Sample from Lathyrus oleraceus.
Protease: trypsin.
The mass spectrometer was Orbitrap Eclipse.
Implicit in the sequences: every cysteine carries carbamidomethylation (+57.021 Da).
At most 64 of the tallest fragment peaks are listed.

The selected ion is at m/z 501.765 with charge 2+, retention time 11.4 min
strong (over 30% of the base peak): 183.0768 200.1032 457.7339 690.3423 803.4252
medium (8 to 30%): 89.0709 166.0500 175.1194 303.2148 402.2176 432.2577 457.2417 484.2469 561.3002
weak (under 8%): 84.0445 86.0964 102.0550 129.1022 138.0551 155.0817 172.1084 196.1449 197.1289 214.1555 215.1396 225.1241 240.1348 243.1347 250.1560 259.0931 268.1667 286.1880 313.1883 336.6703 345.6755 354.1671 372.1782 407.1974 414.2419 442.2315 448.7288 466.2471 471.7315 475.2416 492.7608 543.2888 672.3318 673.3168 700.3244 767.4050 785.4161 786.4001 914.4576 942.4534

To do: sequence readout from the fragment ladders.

Converting the precursor at m/z 501.765 (2+) to neutral mass gives 1001.515 Da.

Beginning at water plus a proton (19.018), read the y ions from the C-terminus:
y1 175.1194: +156.1016 = R
y2 303.2148: +128.0954 = K
y3 432.2577: +129.0429 = E
y4 561.3002: +129.0425 = E
y5 690.3423: +129.0421 = E
y6 803.4252: +113.0829 = L/I
From the end of the y ladder to the whole peptide (MH+): 199.10 = a gap that may be A + Q (this step gives no order)

Starting from a proton (1.007), the b series reads from the N-terminus:
b2 200.1032: +199.0959 = a gap that may be A + Q (this step gives no order)
b3 313.1883: +113.0851 = L/I
b4 442.2315: +129.0432 = E

These steps get as far as [gap 199.0959]LEEEKR, leaving the gaps open. L stands for leucine or isoleucine, which have the same mass.

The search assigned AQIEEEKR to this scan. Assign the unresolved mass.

AQ accounts for the 199.0959 gap (calc. 199.096).
Its calculated mass is 1001.514 Da, and the precursor gives 1001.515.

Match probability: 0.99
Assigned peaks: 803.4252 [y6+]; 200.1032 [b2+]; 690.3423 [y5+]; 183.0768 [b2-NH3+]; 457.7339 [y7-NH3++]; 561.3002 [y4+]; 303.2148 [y2+]; 402.2176 [y6++]; 457.2417 [y7-H2O++]; 175.1194 [y1+]; 432.2577 [y3+]; 672.3318 [y5-H2O+]; 466.2471 [y7++]; 313.1883 [b3+]; 86.0964 [immonium L/I]; 914.4576 [y7-NH3+]; 243.1347 [internal IE]; 336.6703 [y5-H2O++]; 786.4001 [y6-NH3+]; 172.1084 [a2+]; 345.6755 [y5++]; 215.1396 [internal IE-CO]; 543.2888 [y4-H2O+]; 84.0445 [immonium E-H2O]; 785.4161 [y6-H2O+]; 259.0931 [internal EE]; 673.3168 [y5-NH3+]; 442.2315 [b4+]; 492.7608 [precursor-H2O++]; 372.1782 [internal IEE]; 286.1880 [y2-NH3+]; 102.0550 [immonium E]; 354.1671 [internal IEE-H2O]; 225.1241 [internal IE-H2O]